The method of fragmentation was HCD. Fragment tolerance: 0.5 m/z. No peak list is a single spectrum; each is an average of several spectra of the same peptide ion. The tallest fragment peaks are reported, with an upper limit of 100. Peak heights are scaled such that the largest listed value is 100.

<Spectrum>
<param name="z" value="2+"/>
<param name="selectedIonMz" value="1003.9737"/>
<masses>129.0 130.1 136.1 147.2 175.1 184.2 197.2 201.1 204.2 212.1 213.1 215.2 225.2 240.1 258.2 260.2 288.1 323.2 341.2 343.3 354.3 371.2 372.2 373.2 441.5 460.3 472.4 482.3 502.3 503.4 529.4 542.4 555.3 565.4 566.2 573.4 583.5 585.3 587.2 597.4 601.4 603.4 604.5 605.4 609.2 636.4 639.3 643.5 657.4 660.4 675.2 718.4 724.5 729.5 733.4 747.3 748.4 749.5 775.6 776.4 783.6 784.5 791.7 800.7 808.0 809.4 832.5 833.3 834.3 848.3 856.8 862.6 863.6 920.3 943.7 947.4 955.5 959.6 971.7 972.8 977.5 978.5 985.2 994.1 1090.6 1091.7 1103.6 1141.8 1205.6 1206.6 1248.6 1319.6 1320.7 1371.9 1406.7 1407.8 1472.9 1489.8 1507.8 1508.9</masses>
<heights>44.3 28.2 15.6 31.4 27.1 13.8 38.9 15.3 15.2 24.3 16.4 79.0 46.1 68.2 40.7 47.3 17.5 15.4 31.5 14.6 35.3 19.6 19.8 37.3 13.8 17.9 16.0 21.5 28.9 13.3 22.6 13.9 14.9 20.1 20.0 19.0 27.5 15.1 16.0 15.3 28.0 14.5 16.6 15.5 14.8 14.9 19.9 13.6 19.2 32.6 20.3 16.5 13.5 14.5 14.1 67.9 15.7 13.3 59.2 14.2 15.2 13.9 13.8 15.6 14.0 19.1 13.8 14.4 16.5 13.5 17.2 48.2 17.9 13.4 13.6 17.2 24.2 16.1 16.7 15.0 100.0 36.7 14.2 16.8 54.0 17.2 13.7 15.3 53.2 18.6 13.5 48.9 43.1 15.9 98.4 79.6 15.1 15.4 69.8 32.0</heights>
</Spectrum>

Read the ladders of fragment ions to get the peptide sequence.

The precursor m/z of 1003.9737 at charge 2+ translates to a neutral mass of 2005.933 Da.

y series, read from the C-terminus, starting from water plus a proton (19.018):
y1 147.2: +128.2 = K/Q
y2 260.2: +113.0 = L/I
y3 373.2: +113.0 = L/I
y4 502.3: +129.1 = E
y5 573.4: +71.1 = A
y6 660.4: +87.0 = S
y7 747.3: +86.9 = S
y8 862.6: +115.3 = D
y9 977.5: +114.9 = D
y10 1090.6: +113.1 = L/I
y11 1205.6: +115.0 = D
y12 1319.6: +114.0 = N
y13 1406.7: +87.1 = S
y14 1507.8: +101.1 = T
Gap between the last y ion and the whole peptide (MH+): 499.1 = residues left unassigned

b ladder, starting at 1.007 for a proton, read from the N-terminus:
b ion 372.2: +371.2 = residues left unassigned
b ion 601.4: +229.2 = a gap that could be D + N, or K/Q + T

Joining the ladders at b 372.2 and y 1507.8: 127.9 = K/Q

The steps fix <371.2>(K/Q)TSNDLDDSSAELL(K/Q), where a mass stands for residues that they leave open. Read L as L or I.

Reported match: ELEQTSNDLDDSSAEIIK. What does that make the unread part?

ELE accounts for the 371.2 gap (calc. 371.169).
Peptide mass: 2005.933 Da (calculated).

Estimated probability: 0.99
Explained peaks: 977.5 [y9] | 1406.7 [y13] | 1407.8 [y13 13C] | 215.2 [a2] | 1507.8 [y14] | 747.3 [y7] | 1090.6 [y10] | 1205.6 [y11] | 1319.6 [y12] | 862.6 [y8] | 260.2 [y2] | 225.2 [b2-H2O] | 129.0 [y1-H2O] | 1320.7 [y12 13C] | 373.2 [y3] | 978.5 [y9 13C] | 354.3 [b3-H2O] | 660.4 [y6] | 1508.9 [y14 13C] | 147.2 [y1] | 502.3 [y4] | 601.4 [b5] | 482.3 [b4-H2O] | 372.2 [b3] | 573.4 [y5] | 1206.6 [y11 13C] | 863.6 [y8 13C] | 1091.7 [y10 13C] | 748.4 [y7 13C] | 555.3 [y5-H2O] | 603.4 [y11^2] | 503.4 [y4 13C]